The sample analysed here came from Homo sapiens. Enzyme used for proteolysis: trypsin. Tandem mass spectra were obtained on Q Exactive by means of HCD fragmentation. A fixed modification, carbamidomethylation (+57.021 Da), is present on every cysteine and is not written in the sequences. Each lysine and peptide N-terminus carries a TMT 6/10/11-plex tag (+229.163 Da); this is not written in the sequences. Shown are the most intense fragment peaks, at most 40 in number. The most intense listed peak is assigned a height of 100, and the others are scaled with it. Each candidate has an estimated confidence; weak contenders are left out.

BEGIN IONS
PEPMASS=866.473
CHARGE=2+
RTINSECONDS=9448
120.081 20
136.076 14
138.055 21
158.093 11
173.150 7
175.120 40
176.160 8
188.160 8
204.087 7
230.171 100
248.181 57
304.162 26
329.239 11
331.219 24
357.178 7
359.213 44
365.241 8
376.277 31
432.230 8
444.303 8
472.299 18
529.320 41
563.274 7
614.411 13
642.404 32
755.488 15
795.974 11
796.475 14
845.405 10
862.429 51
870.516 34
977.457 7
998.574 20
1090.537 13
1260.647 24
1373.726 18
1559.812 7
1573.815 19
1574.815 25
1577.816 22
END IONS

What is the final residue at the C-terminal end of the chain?
R = arginine.

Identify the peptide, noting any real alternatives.
ELGILDQLSTEER
Certainty: 0.99
Not ruled out: none

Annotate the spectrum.
158.093 -> y1-NH3; 175.120 -> y1; 230.171 -> cleaved tag; 304.162 -> y2; 331.219 -> a1; 357.178 -> int(LDQ); 359.213 -> b1; 444.303 -> a2; 472.299 -> b2; 529.320 -> b3; 614.411 -> a4; 642.404 -> b4; 755.488 -> b5; 845.405 -> y7-NH3; 862.429 -> y7; 870.516 -> b6; 977.457 -> y8; 998.574 -> b7; 1090.537 -> y9; 1260.647 -> y11; 1373.726 -> y12

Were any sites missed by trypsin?
Zero missed sites.

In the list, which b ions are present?
b1, b2, b3, b4, b5, b6 and b7.